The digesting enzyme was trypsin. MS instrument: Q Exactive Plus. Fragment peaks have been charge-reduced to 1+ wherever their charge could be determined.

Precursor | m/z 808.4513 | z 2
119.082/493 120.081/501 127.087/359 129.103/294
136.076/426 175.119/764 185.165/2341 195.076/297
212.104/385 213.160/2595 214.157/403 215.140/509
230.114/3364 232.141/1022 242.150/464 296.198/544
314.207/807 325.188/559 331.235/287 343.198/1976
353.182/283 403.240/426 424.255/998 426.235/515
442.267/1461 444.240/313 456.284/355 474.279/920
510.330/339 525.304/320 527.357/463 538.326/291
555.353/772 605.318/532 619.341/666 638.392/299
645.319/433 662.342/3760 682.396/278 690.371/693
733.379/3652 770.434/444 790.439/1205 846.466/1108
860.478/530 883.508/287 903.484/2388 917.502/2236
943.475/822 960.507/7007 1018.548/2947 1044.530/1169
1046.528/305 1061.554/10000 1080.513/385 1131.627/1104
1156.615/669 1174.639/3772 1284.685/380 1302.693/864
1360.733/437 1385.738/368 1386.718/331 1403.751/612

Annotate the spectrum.
175.12,y1
185.17,a2
212.10,int TQ-H2O
213.16,b2
214.16,int QL-CO
215.14,int IT
230.11,int TQ
232.14,y2
242.15,int QL
296.20,b3-H2O
314.21,b3
325.19,int ITQ-H2O
343.20,int ITQ
403.24,y3
424.26,b4-H2O
442.27,b4
456.28,int ITQL
474.28,y4
527.36,a5
538.33,b5-NH3
555.35,b5
605.32,y5
638.39,b6-H2O
645.32,y6-NH3
662.34,y6
733.38,y7
846.47,y8
903.48,y9
943.48,y10-NH3
960.51,y10
1044.53,y11-NH3
1061.55,y11
1174.64,y12
1284.69,y13-H2O
1302.69,y13
1385.74,y14-H2O
1386.72,y14-NH3
1403.75,y14

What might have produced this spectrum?
1. VITQLTGGLAGMAK(+43.01)GR (0.90)

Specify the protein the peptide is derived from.
Dihydrolipoyl dehydrogenase (lpdA, A0A7H8UKG2), residues 93 to 108 (shared; other genes: 2).

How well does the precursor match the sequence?
m/z (calc) = 808.4511; error = +0.3 ppm.

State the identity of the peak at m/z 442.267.
m/z 442.267: b4, the first 4 residues (VITQ), charge 1+.